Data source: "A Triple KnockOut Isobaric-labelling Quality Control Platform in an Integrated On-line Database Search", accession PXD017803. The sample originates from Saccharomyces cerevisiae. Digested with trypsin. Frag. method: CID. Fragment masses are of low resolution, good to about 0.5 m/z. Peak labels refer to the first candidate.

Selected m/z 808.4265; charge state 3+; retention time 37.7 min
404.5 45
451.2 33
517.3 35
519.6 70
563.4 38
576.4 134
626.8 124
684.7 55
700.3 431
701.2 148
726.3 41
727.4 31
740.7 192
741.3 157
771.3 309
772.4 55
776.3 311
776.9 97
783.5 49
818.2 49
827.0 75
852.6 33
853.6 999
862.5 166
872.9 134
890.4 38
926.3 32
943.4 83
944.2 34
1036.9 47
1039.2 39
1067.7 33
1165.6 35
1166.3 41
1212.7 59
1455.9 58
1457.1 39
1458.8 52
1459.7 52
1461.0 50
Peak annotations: 576.4 b8²⁺ | 626.8 b9²⁺ | 700.3 y6 | 701.2 y6 M+1 | 740.7 b11²⁺ | 771.3 y7 | 772.4 y7 M+1 | 776.3 b12²⁺ | 827.0 b13²⁺ | 853.6 b14-H2O²⁺ | 862.5 b14²⁺ | 926.3 y9-NH3 | 943.4 y9 | 1067.7 b18²⁺
Best candidate: (+304.21)-ISETTAMITDIATAPAEIDR 60%